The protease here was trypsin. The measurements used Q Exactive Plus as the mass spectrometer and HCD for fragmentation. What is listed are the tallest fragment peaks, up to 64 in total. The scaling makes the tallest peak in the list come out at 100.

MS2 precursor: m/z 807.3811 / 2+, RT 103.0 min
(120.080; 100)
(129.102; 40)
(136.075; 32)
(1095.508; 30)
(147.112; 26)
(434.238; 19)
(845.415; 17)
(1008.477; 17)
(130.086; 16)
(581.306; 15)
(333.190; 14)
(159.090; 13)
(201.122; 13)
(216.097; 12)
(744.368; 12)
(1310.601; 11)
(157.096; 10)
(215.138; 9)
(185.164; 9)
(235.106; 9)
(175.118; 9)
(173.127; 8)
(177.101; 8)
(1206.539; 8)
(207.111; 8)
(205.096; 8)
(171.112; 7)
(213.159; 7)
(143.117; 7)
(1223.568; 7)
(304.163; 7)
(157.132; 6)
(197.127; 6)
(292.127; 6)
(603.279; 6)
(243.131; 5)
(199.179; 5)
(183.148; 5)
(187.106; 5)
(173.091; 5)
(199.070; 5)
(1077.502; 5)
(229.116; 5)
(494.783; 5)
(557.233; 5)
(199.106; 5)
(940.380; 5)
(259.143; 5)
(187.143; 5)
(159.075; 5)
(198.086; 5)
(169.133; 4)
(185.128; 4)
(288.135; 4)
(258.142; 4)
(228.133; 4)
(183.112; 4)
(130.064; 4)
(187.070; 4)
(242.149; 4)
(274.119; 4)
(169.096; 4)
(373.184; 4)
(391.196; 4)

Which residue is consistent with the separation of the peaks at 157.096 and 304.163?
The spacing of 147.067 matches phenylalanine (F), whose residue mass is 147.068.

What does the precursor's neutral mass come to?
Neutral mass: 1612.748 Da; formula: (m/z − 1.00728) × 2.

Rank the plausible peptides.
VGFSQSYTYFTWK [good, 90%]

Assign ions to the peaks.
120.080 -> F immonium | 129.102 -> a2 | 130.086 -> y1-NH3 | 136.075 -> Y immonium | 147.112 -> y1 | 157.096 -> b2 | 159.090 -> W immonium | 177.101 -> internal-GF-CO | 198.086 -> internal-SQ-H2O | 205.096 -> internal-GF | 207.111 -> internal-FS-CO | 216.097 -> internal-SQ | 235.106 -> internal-FS | 274.119 -> internal-GFS-H2O | 288.135 -> internal-TW | 292.127 -> internal-GFS | 304.163 -> b3 | 333.190 -> y2 | 373.184 -> b4-H2O | 391.196 -> b4 | 434.238 -> y3 | 581.306 -> y4 | 603.279 -> y9-H2O²⁺ | 744.368 -> y5 | 845.415 -> y6 | 1008.477 -> y7 | 1077.502 -> y8-H2O | 1095.508 -> y8 | 1206.539 -> y9-NH3 | 1223.568 -> y9 | 1310.601 -> y10